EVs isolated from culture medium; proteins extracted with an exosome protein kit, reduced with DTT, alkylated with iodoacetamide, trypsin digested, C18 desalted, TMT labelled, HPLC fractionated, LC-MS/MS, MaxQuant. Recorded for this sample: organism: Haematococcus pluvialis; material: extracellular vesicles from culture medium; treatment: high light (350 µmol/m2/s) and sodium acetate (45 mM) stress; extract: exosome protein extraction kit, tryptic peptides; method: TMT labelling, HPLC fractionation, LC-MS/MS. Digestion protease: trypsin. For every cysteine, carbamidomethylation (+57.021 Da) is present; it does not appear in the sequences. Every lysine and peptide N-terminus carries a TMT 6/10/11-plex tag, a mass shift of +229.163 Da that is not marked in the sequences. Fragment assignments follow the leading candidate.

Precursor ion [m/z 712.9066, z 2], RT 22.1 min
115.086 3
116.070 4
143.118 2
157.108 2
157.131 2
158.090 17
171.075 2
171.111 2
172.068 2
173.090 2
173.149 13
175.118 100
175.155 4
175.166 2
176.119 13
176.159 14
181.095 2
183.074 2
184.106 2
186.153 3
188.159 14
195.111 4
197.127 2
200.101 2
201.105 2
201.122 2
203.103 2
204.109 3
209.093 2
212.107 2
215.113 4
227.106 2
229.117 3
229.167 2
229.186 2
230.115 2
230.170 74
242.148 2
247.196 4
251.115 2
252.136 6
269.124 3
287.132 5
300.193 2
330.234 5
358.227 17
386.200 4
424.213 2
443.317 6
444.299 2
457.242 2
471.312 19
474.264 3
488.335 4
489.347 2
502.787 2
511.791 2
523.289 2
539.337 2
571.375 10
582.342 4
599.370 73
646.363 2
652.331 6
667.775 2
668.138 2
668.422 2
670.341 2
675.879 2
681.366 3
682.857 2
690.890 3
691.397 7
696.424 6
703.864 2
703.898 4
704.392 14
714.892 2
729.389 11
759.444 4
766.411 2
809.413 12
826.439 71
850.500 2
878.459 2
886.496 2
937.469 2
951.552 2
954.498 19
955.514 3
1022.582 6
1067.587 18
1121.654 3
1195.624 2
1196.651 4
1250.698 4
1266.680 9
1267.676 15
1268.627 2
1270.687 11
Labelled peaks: 175.118 [y1 +R], 474.264 [y4 +AVE], 729.389 [y7 +PGT], 826.439 [y8 +P], 954.498 [y9 +Q], 1067.587 [y10 +L], 358.227 [b1 +Q], 471.312 [b2 +L], 599.370 [b3 +Q], 696.424 [b4 +P], 850.500 [b6 +PG], 951.552 [b7 +T], 1022.582 [b8 +A], 1121.654 [b9 +V], 1250.698 [b10 +E], 157.108 [y1-H2O], 158.090 [y1-NH3], 287.132 [y2-NH3], 386.200 [y3-NH3], 457.242 [y4-NH3], 809.413 [y8-NH3], 937.469 [y9-NH3], 582.342 [b3-NH3], 330.234 [a1], 443.317 [a2], 571.375 [a3], 703.898 [precursor-H2O++], 704.392 [precursor-NH3++], 143.118 [AV-CO internal], 171.111 [AV internal], 173.090 [TA internal], 195.111 [PP internal], 201.122 [VE-CO internal], 229.117 [VE internal], 230.115 [GTA internal], 242.148 [LQ internal], 252.136 [PPG internal], 523.289 [PPGTAV internal], 230.170 [intact tag], 176.119 [y1 isotope]
Best candidate: QLQPPGTAVER, firm
Cleavages seen: 9 of 10
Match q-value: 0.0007
From protein: VOC domain-containing protein (HaLaN_06459, A0A699YLY4)
Residues: 140-150
Precursor neutral mass: 1423.799 Da
Stretches of unproven order: P5-G6